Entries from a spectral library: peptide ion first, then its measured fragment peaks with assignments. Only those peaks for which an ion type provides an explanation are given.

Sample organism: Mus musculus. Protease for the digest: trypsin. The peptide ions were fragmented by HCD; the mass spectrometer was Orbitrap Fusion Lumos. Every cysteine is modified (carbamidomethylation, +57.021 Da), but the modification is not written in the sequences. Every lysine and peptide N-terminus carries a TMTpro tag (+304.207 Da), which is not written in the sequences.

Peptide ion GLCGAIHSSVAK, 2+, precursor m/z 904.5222
1. m/z 763.411 (I 100) b(5)
2. m/z 876.495 (I 86) b(6)
3. m/z 932.548 (I 79) y(6)
4. m/z 1013.553 (I 56) b(7)
5. m/z 522.357 (I 54) y(2)
6. m/z 451.320 (I 53) y(1)
7. m/z 795.490 (I 50) y(5)
8. m/z 708.461 (I 38) y(4)
9. m/z 1286.681 (I 33) b(10)
10. m/z 1357.724 (I 30) b(11)
11. m/z 475.320 (I 27) b(2)
12. m/z 305.215 (I 25) tag ion
13. m/z 692.373 (I 24) b(4)
14. m/z 735.413 (I 24) a(5)
15. m/z 362.236 (I 23) b(1)
16. m/z 1100.583 (I 21) b(8)
17. m/z 1045.638 (I 19) y(7)
18. m/z 621.427 (I 17) y(3)
19. m/z 635.352 (I 17) b(3)
20. m/z 848.497 (I 15) a(6)
21. m/z 1268.681 (I 15) b(10)-H2O
22. m/z 1173.690 (I 12) y(9)
23. m/z 985.558 (I 11) a(7)
Confidence: 99%

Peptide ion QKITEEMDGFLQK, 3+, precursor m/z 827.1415
1. m/z 451.320 (I 100) y(1)
2. m/z 579.380 (I 81) y(2)
3. m/z 896.552 (I 73) y(5)
4. m/z 792.435 (I 68) b(8)²⁺
5. m/z 692.464 (I 65) y(3)
6. m/z 669.401 (I 59) b(6)²⁺
7. m/z 820.941 (I 58) b(9)²⁺
8. m/z 604.881 (I 47) b(5)²⁺
9. m/z 305.215 (I 44) tag ion
10. m/z 894.477 (I 35) b(10)²⁺
11. m/z 433.273 (I 28) b(1)
12. m/z 562.352 (I 27) y(2)-NH3
13. m/z 120.081 (I 23) immonium F
14. m/z 1011.581 (I 23) y(6)
15. m/z 489.835 (I 19) b(3)²⁺
16. m/z 735.424 (I 17) b(7)²⁺ 13C
17. m/z 951.524 (I 16) b(11)²⁺ 13C
18. m/z 839.528 (I 16) y(4)
19. m/z 540.359 (I 16) b(4)²⁺
20. m/z 561.368 (I 15) y(2)-H2O
21. m/z 1143.623 (I 14) y(7) 13C
22. m/z 865.574 (I 14) b(2)
23. m/z 734.920 (I 12) b(7)²⁺
24. m/z 1142.614 (I 11) y(7)
25. m/z 1024.076 (I 11) y(12)²⁺
26. m/z 951.017 (I 11) b(11)²⁺
27. m/z 978.663 (I 9) b(3)
28. m/z 1015.556 (I 9) y(12)-NH3²⁺
29. m/z 1400.704 (I 9) y(9)
30. m/z 1271.667 (I 8) y(8)
Confidence: 99%

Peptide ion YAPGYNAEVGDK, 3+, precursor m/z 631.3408
1. m/z 539.315 (I 100) b(2)
2. m/z 623.369 (I 83) y(3)
3. m/z 693.390 (I 63) b(4)
4. m/z 451.320 (I 50) y(1)
5. m/z 136.076 (I 39) immonium Y
6. m/z 856.454 (I 34) b(5)
7. m/z 722.437 (I 30) y(4)
8. m/z 468.278 (I 28) b(1)
9. m/z 432.188 (I 27) internal PGYN
10. m/z 566.347 (I 20) y(2)
11. m/z 970.496 (I 13) b(6)
12. m/z 305.215 (I 11) tag ion
13. m/z 503.226 (I 10) internal PGYNA
14. m/z 828.459 (I 9) a(5)
15. m/z 851.480 (I 9) y(5)
16. m/z 278.114 (I 8) internal YN
17. m/z 201.087 (I 7) internal AE
18. m/z 1170.576 (I 7) b(8)
19. m/z 186.087 (I 6) internal NA
20. m/z 315.130 (I 6) internal NAE
21. m/z 511.320 (I 5) a(2)
22. m/z 158.092 (I 5) internal NA-CO
23. m/z 155.082 (I 4) internal PG
24. m/z 440.284 (I 4) a(1)
Confidence: 99%